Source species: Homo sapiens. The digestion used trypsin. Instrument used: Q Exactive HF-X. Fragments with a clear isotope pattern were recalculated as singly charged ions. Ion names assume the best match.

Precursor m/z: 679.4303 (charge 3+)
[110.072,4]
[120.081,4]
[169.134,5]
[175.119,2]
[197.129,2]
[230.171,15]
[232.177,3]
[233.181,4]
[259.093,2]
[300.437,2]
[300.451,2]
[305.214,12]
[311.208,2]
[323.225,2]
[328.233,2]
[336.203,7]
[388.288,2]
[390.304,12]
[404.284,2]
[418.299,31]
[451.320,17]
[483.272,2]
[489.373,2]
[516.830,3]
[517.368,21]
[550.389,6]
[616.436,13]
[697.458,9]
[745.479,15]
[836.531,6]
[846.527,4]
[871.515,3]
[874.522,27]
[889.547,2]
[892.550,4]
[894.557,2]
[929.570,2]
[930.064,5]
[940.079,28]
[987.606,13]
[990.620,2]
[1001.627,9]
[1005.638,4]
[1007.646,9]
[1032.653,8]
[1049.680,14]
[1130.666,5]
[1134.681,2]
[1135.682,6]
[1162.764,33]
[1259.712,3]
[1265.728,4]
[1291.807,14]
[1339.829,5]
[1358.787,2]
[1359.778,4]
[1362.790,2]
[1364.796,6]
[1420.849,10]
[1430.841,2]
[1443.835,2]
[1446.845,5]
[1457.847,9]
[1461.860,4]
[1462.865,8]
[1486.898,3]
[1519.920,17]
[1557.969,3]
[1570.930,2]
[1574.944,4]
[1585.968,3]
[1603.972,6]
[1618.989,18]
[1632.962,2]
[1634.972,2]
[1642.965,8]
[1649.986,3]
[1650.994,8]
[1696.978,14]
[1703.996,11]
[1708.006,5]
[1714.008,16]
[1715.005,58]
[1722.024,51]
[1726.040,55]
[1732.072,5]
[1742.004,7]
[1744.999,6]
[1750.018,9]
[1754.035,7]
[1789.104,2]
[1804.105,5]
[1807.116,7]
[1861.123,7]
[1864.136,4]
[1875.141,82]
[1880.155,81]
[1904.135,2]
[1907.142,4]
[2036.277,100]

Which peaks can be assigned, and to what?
{"y1": 451.32, "y2": 550.39, "y3": 697.46, "y6": 1049.68, "y7": 1162.76, "y8": 1291.81, "y9": 1420.85, "y10": 1519.92, "y11": 1618.99, "b1": 418.30, "b2": 517.37, "b3": 616.44, "b4": 745.48, "b5": 874.52, "b6": 987.61, "b9": 1339.83, "b10": 1486.90, "b11": 1585.97, "y4-NH3": 836.53, "y6-NH3": 1032.65, "y6-NH3^2": 516.83, "a1": 390.30, "a2": 489.37, "a5": 846.53, "a11": 1557.97, "precursor": 2036.28, "immonium F": 120.08, "cleaved tag": 305.21}

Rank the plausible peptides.
(tmtpro)-LVVEELPVRFVK(tmtpro)
How sure: near certain
Could also be: none

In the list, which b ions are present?
b1, b2, b3, b4, b5, b6, b9, b10 and b11.

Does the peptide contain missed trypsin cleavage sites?
It contains 1, located after R9.